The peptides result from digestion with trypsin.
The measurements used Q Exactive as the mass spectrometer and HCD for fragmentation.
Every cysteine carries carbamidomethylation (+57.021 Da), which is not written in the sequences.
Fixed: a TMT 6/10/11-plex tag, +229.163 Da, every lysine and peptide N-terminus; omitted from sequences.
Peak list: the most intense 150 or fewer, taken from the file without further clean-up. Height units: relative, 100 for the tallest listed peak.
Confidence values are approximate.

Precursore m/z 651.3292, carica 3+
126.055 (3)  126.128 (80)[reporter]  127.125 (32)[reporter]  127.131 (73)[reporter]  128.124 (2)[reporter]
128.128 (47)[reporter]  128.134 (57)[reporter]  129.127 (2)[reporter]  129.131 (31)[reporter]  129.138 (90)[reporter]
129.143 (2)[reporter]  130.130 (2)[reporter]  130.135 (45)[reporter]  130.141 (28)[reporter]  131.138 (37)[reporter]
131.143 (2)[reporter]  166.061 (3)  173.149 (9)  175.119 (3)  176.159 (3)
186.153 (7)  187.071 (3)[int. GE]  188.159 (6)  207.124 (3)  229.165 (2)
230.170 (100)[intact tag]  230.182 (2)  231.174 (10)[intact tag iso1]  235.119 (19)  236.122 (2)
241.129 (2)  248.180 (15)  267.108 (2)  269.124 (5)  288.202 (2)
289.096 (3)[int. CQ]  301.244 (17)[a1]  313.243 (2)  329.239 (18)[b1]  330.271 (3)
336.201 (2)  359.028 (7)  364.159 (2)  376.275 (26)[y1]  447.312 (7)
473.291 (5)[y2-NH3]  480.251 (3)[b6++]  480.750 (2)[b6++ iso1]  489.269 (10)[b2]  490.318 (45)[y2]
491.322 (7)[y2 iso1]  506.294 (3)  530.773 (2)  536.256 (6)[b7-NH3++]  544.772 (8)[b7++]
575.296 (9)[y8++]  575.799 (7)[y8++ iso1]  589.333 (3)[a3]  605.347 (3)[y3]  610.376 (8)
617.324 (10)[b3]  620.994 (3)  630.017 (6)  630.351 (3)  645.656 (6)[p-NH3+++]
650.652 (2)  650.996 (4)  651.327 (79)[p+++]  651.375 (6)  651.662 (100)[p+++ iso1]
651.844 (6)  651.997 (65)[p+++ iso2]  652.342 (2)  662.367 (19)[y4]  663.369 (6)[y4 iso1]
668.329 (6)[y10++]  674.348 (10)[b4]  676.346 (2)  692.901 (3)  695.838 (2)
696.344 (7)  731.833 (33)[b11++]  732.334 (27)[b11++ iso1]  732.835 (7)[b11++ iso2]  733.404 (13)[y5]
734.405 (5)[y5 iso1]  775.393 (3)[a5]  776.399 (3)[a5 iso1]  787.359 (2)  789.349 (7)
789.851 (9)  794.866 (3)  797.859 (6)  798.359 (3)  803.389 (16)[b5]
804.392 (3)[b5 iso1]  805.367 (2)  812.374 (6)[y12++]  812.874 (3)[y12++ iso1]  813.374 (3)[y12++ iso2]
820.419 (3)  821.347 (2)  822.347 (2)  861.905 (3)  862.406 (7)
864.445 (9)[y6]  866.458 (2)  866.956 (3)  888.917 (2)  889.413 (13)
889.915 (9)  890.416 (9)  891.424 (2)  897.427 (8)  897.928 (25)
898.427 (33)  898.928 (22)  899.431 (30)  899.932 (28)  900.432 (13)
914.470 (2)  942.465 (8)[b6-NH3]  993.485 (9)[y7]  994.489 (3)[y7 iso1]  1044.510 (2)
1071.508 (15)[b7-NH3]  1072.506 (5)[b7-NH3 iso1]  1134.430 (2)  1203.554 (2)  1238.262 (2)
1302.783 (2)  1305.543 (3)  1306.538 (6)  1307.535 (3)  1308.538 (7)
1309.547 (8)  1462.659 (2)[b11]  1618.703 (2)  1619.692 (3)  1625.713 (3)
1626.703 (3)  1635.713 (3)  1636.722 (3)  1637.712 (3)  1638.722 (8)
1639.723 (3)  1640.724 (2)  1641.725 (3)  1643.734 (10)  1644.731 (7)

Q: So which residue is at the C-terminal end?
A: K, that is, lysine.

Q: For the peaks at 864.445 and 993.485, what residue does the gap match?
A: The step is 129.040; glutamate (E) has residue mass 129.043 and matches it.

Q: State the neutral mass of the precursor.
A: 1950.966 Da, from (m/z − 1.00728) × 3.

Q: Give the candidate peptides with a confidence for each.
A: VCQGEREMAGDNK - 0.99

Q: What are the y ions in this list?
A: y1, y2, y3, y4, y5, y6, y7, y8, y10 and y12.